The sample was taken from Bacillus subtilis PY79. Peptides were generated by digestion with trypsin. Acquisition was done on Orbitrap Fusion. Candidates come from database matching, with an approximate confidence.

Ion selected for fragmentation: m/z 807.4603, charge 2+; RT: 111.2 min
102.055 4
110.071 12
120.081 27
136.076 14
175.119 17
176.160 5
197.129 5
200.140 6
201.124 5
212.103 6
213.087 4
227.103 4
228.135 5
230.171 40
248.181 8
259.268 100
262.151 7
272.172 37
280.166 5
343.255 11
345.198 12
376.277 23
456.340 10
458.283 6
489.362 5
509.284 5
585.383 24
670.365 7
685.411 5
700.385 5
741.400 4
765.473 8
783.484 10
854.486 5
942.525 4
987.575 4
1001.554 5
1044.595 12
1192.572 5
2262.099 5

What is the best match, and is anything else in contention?
(+229.16)-DLPDALFIIDPR [99%]

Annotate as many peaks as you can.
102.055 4 ?
110.071 12 ?
120.081 27 imm. F
136.076 14 ?
175.119 17 y1
176.160 5 ?
197.129 5 ?
200.140 6 ?
201.124 5 ?
212.103 6 ?
213.087 4 ?
227.103 4 ?
228.135 5 ?
230.171 40 whole tag
248.181 8 ?
259.268 100 ?
262.151 7 ?
272.172 37 y2
280.166 5 ?
343.255 11 ?
345.198 12 b1
376.277 23 ?
456.340 10 ?
458.283 6 b2
489.362 5 ?
509.284 5 ?
585.383 24 ?
670.365 7 b4
685.411 5 ?
700.385 5 ?
741.400 4 b5
765.473 8 ?
783.484 10 ?
854.486 5 b6
942.525 4 ?
987.575 4 ?
1001.554 5 b7
1044.595 12 ?
1192.572 5 ?
2262.099 5 ?

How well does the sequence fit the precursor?
The calculated value is m/z 807.4587, and the resulting error is +2.0 ppm.

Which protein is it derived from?
Small ribosomal subunit protein uS2 (rpsB, P21464), residues 156 to 167.

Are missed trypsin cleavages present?
There are none.